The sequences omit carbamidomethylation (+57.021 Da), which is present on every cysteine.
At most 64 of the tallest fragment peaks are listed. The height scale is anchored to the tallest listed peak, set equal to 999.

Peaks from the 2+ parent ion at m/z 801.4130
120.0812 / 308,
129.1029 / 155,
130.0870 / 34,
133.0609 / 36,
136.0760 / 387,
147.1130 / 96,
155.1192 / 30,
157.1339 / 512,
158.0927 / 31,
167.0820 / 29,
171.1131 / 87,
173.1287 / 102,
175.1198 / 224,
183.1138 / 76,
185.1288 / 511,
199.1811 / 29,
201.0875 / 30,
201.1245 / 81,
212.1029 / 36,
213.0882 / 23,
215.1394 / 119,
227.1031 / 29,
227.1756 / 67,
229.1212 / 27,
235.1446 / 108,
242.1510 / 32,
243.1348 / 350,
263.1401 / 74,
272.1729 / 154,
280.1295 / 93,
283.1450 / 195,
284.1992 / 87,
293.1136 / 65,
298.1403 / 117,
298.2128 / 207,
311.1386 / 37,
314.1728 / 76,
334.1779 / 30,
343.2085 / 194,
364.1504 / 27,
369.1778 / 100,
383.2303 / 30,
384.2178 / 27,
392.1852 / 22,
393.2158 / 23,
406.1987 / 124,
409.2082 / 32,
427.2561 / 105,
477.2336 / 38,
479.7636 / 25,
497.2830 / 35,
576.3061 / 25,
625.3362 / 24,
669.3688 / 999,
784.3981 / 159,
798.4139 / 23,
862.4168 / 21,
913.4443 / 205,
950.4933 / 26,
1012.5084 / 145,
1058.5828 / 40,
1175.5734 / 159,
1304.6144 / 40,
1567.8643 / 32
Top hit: AILEYVEDPTQAPR
Probability correct: 99%
Modifications: none
Chemical formula: C71H112N18O24
Intensity explained: 68%
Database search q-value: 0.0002
Neutral mass: 1600.811 Da
Peak identities:
175.12	y1
272.17	y2
343.21	y3
669.37	y6
784.40	y7
913.44	y8
1012.51	y9
1175.57	y10
1304.61	y11
185.13	b2
298.21	b3
427.26	b4
158.09	y1-NH3
157.13	a2
199.18	int IL-CO
213.09	int DP
215.14	int LE-CO
227.18	int IL
235.14	int YV-CO
243.13	int LE
263.14	int YV
293.11	int EY
392.19	int EYV
406.20	int LEY
136.08	Y immonium

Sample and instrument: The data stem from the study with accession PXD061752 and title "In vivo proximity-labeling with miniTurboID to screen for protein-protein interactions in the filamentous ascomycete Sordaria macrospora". Sample organism: Sordaria macrospora. Recorded for this sample: material: mycelium, biotin affinity-enriched proteins; medium: Biomalt maize medium. Protease used: trypsin. Recorded on Q Exactive HF. Note that fragments of known charge are reported as if singly charged.